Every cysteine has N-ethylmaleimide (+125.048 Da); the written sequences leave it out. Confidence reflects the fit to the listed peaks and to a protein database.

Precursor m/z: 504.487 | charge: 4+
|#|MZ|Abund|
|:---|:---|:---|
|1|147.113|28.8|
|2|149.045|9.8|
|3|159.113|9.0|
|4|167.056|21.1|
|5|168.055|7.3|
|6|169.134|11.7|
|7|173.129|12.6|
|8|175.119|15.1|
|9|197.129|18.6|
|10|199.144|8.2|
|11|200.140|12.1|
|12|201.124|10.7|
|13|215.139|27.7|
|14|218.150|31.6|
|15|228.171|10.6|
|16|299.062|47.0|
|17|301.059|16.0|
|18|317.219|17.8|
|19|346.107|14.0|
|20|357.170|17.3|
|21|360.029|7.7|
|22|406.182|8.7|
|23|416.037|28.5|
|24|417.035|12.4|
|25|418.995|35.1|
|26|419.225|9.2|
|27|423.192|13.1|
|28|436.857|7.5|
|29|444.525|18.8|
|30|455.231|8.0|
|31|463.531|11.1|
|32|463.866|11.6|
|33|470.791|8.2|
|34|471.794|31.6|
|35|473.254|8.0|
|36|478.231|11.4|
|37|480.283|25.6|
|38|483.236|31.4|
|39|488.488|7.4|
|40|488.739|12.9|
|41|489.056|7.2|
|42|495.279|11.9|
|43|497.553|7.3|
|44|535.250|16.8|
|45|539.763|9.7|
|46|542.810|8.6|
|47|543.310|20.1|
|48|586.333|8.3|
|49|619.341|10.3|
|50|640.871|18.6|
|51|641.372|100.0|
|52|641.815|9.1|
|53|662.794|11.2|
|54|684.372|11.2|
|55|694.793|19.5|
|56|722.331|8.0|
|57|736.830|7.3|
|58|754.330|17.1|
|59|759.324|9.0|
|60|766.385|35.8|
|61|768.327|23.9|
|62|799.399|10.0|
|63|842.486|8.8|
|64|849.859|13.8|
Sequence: RYYPHTHNM[Oxidation]DGFYVAK
Certainty: 0.99
Runners-up: none in contention
Modifications: oxidation on M9
Calculated mass: 2013.9156 Da
Intensity explained: 35%
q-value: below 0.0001
From protein: LD11307p (Dmel\CG8545, A1Z909)
Location: 619-634
Organism: Drosophila melanogaster
Explained peaks: 147.113 y1+ | 159.113 y3++ | 200.140 y2-H2O+ | 201.124 y2-NH3+ | 218.150 y2+ | 317.219 y3+ | 357.170 b8+++ | 406.182 b9+++ | 444.525 b10+++ | 463.531 b11+++ | 463.866 b11+++ isotope | 478.231 b7++ | 480.283 y4+ | 483.236 b3+ | 488.488 precursor-CH4SO++++ | 488.739 precursor-CH4SO++++ isotope | 535.250 b8++ | 684.372 y6+ | 694.793 b11++ | 759.324 b12-H2O++ | 768.327 b12++ | 799.399 y7+ | 849.859 b13++

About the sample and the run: Sample species: Drosophila melanogaster. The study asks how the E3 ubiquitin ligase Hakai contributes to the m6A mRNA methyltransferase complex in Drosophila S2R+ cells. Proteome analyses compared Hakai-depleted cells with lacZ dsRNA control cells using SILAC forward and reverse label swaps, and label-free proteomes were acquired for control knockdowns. Recorded for this sample: strain: S2R+; material: cells; genotype: control knockdown (lacZ dsRNA). Peptides were produced with trypsin as the protease. Precursors were fragmented using HCD; instrument: Q Exactive Plus.